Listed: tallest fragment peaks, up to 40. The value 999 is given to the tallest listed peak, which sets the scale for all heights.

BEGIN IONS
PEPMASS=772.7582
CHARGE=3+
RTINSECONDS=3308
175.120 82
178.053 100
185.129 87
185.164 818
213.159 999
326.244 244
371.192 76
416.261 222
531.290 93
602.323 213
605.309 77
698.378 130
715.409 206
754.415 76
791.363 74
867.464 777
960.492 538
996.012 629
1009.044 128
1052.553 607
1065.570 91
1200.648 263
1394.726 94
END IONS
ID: VLLAGEPELH(+57.02)ATAEIIADAVAR (75%); else VLLAGEPE(+57.02)LHATAEIIADAVAR (5%); else VLLAGEPELHATAE(+57.02)IIADAVAR (5%)
Protein match: 3-amino-5-hydroxybenzoate synthase (rifK, O52552) | Observed mass: 2315.253 Da
Interpreted peaks (top candidate): y1 175.120 | y4 416.261 | y5 531.290 | y6 602.323 | y7 715.409 | y12 1200.648 | y13 1394.726 | y14++ 754.415 | y16++ 867.464 | y18++ 960.492 | y19++ 996.012 | y20++ 1052.553 | b2 213.159 | b3 326.244 | y7-NH3 698.378 | a2 185.164 | LA internal 185.129 | LAGE internal 371.192

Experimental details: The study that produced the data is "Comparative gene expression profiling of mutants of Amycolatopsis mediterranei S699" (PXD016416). Organism of origin: Amycolatopsis mediterranei S699. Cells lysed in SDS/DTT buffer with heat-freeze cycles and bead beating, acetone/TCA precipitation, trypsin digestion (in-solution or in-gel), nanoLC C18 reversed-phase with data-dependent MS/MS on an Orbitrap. Sample conditions: material: cells. The protease used was trypsin. Data acquired on Q Exactive.